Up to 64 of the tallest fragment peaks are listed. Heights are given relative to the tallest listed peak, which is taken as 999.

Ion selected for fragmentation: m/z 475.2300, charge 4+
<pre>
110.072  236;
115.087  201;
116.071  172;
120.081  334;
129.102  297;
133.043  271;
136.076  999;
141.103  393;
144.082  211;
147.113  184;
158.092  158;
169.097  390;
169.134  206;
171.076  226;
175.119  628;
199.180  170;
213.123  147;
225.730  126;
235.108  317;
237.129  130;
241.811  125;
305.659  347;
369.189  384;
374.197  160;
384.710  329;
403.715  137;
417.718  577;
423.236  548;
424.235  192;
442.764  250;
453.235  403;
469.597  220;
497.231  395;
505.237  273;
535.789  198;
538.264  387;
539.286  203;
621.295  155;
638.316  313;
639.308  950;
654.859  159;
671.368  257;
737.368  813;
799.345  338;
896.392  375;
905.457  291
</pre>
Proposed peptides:
1. VHHTYVPAPPC[+57.0215]TDFTR, probability 0.99
Modified residues: carbamidomethylation on C11 | Precursor mass error: -1.7 ppm | Cleavage: one end was not made by the enzyme
Fragment ions: y1+ +R = 175.12 | y3+ +FT = 423.24 | y4+ +D = 538.26 | y5+ +T = 639.31 | y6+ +C[+57.0215] = 799.35 | y7+ +P = 896.39 | y8++ +P = 497.23 | b3+ +VHH = 374.20 | b5+ +TY = 638.32 | b6+ +V = 737.37 | b6++ = 369.19 | b7++ +P = 417.72 | b8+ +A = 905.46 | b8++ = 453.24 | y1-NH3+ = 158.09 | y5-H2O+ = 621.30 | int. PA-CO = 141.10 | int. PA = 169.10 | imm H = 110.07 | imm F = 120.08 | imm C(cam) = 133.04 | imm Y = 136.08

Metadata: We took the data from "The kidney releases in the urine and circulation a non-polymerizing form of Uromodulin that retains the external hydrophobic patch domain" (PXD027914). The biological material was derived from Homo sapiens. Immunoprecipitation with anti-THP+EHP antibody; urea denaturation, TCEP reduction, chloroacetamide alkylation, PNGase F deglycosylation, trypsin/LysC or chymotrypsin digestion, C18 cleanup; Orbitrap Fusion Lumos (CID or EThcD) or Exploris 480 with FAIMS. Experimental condition: material: urine; method: Orbitrap Exploris 480, FAIMS 3 compensation voltages, 180 min gradient. The sample was digested using trypsin. Peptides were fragmented with HCD.